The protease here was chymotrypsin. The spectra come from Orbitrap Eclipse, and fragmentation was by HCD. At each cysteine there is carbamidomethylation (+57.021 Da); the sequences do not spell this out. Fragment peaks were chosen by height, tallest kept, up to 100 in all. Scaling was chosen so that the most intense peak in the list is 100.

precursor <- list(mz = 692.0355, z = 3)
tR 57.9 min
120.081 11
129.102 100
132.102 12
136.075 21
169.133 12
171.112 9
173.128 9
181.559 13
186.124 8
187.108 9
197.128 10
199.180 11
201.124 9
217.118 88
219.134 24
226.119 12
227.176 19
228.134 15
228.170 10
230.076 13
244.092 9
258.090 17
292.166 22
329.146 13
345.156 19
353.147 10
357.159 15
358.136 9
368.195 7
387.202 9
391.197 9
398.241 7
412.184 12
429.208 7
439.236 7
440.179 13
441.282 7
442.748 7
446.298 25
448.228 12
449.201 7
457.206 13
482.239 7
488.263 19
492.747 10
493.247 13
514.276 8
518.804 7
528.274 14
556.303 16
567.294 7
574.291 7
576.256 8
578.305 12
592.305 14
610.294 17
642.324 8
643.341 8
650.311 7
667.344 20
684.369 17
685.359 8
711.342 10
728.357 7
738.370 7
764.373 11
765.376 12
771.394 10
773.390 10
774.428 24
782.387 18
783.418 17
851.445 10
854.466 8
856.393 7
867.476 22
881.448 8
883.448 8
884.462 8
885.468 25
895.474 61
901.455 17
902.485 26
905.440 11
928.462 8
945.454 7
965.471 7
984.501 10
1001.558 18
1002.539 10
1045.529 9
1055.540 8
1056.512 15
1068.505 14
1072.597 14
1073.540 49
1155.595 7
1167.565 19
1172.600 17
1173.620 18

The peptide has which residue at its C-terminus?
L/I (leucine or isoleucine).

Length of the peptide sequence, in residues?
19 residues in total.

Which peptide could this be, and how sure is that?
KYPVGNNQTAVQDNVKVSL (high)

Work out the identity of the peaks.
y1 132.102 | immonium Y 136.075 | y2-H2O 201.124 | y2 219.134 | b2 292.166 | int DNV 329.146 | int QDN 358.136 | int PVGN 368.195 | b7(2+) 387.202 | int NVKV 441.282 | y8-H2O(2+) 442.748 | y4 446.298 | int VQDN 457.206 | b9-H2O(2+) 492.747 | b9-NH3(2+) 493.247 | b5-NH3 528.274 | int PVGNNQ 610.294 | b6-NH3 642.324 | b14(2+) 765.376 | b7 773.390 | y7 774.428 | b8-H2O 883.448 | y8-NH3 885.468 | b8 901.455 | y8 902.485 | b9-H2O 984.501 | y9 1001.558 | b10-H2O 1055.540 | b10-NH3 1056.512 | y10 1072.597 | b10 1073.540 | b11-NH3 1155.595 | b11 1172.600

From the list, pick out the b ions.
b2, b7, b8, b10, b11 and b14.